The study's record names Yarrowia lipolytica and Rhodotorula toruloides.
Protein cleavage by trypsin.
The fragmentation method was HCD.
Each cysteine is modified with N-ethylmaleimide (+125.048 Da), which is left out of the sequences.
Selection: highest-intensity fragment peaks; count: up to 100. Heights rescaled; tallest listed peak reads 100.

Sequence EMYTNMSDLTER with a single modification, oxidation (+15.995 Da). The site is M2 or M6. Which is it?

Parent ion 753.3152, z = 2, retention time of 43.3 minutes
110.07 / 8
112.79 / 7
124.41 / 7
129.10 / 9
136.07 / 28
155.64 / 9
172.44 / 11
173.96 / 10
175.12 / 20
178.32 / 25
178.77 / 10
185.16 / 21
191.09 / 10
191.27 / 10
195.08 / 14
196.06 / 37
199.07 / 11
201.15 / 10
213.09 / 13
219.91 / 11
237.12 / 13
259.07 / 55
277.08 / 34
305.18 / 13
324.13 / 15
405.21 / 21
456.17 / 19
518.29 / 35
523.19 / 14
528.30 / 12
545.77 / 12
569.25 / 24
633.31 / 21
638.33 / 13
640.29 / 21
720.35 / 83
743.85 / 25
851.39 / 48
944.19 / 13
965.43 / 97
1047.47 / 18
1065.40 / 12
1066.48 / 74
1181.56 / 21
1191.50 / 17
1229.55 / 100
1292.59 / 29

site: M2 | peptide: EM[Oxidation]YTNMSDLTER. The site that agrees with y8 at 965.43, y9 at 1066.48 and y10 at 1229.55 is M2 and not M6.

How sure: 0.99
Fragment ions:
* 136.07 = Y immonium
* 175.12 = y1
* 213.09 = b2-CH4SO
* 259.07 = b2-H2O
* 277.08 = b2
* 405.21 = y3
* 518.29 = y4
* 523.19 = b4-H2O
* 633.31 = y5
* 720.35 = y6
* 851.39 = y7
* 965.43 = y8
* 1066.48 = y9
* 1229.55 = y10